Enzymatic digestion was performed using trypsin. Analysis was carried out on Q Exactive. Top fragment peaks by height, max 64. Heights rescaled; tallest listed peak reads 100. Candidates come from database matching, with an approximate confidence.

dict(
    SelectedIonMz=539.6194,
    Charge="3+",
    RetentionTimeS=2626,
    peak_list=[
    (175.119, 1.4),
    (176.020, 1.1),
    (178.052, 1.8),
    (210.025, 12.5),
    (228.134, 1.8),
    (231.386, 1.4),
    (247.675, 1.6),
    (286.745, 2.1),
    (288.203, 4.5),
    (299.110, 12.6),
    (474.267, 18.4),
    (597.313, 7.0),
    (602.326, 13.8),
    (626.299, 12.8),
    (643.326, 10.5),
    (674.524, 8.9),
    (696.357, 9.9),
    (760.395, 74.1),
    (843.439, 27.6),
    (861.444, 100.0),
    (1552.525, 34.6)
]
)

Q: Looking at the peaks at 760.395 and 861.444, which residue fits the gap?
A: Difference 101.049, in line with threonine (T) (residue mass 101.048).

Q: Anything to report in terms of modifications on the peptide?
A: The answer is no.

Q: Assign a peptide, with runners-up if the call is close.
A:
1. MGQLNVLTGTQGEIR (0.99)

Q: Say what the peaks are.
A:
- 861.444: y8
- 760.395: y7
- 843.439: y8-H2O
- 474.267: y4
- 602.326: y5
- 626.299: b6-NH3
- 643.326: b6
- 288.203: y2
- 228.134: internal-LN
- 175.119: y1